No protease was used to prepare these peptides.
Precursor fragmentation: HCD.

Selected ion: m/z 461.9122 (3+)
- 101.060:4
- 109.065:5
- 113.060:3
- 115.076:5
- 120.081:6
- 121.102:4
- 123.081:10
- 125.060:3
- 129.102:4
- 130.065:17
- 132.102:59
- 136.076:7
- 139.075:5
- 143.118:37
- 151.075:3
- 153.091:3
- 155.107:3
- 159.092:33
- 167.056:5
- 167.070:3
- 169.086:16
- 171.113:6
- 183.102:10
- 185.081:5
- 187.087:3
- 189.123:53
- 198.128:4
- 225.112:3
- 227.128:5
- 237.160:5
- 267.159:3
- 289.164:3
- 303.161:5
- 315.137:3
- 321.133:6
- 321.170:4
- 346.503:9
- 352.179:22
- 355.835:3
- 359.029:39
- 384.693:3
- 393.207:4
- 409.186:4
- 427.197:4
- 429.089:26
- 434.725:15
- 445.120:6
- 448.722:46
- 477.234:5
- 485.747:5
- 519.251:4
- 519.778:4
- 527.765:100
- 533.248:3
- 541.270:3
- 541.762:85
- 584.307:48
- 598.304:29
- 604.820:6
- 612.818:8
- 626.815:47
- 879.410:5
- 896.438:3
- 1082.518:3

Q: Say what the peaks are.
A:
132.102  y1+ +L
189.123  y2+ +G
303.161  b4++
384.693  b5++ +Y
896.438  b6+ +Q
448.722  b6++
1082.518  b7+ +W
541.762  b7++
598.304  b8++ +I
626.815  b9++ +G
171.113  y2-H2O+
879.410  b6-NH3+
533.248  b7-NH3++
136.076  Imm-Y
159.092  Imm-W

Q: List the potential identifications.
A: RYREYQWIGL
Estimated confidence: near certain, 99%

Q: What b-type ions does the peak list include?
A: b4, b5, b6, b7, b8 and b9.

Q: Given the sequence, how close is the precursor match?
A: Since the calculated m/z is 461.9104, the error works out to +3.8 ppm.